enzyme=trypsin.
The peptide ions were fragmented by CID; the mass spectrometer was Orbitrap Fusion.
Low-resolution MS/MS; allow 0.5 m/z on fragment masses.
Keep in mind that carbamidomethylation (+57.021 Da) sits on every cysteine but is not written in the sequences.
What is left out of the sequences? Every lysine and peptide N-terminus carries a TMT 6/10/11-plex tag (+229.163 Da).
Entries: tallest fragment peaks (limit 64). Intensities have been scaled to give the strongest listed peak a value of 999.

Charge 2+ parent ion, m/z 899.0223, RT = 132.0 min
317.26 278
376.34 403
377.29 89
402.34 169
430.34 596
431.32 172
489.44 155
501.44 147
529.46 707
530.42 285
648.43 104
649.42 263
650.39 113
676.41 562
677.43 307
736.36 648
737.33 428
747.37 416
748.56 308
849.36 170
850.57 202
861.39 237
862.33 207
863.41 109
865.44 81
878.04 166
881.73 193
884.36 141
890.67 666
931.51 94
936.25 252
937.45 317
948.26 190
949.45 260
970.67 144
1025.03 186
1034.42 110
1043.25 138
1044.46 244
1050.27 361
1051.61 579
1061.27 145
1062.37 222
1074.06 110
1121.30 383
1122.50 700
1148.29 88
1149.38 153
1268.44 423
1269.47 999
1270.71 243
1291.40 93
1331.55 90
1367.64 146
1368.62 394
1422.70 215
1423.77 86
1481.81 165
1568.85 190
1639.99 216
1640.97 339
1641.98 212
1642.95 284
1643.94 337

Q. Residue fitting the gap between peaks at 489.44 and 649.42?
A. Observed difference: 159.98. Matching residue: cysteine (C) with carbamidomethylation. Residue mass: 160.03.

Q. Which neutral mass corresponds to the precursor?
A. 1796.030 Da, where the mass equals 2 times (m/z − 1.00728).

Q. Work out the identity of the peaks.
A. y(1) = 376.34, y(2) = 489.44, y(3) = 649.42, y(4) = 736.36, y(5) = 849.36, y(7) = 1050.27, y(8) = 1121.30, y(9) = 1268.44, y(10) = 1367.64, b(1) = 317.26, b(2) = 430.34, b(3) = 529.46, b(4) = 676.41, b(5) = 747.37, b(6) = 861.39, b(7)-NH3 = 931.51, b(8)-NH3 = 1044.46, a(2) = 402.34, a(3) = 501.44, a(4) = 648.43, y(1) M+1 = 377.29, b(2) M+1 = 431.32, b(3) M+1 = 530.42, y(3) M+1 = 650.39, b(4) M+1 = 677.43

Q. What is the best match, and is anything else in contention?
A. SLVFANSISCIK (confident, 99%)

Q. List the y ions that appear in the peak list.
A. y1, y2, y3, y4, y5, y7, y8, y9 and y10.

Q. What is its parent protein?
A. ATP-dependent RNA helicase DDX24 (DDX24, Q9GZR7), residues 590 to 601.

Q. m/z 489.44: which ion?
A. Identity of m/z 489.44: y(2) - the last 2 residues (IK), charge 1+.

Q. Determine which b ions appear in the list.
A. b1, b2, b3, b4, b5 and b6.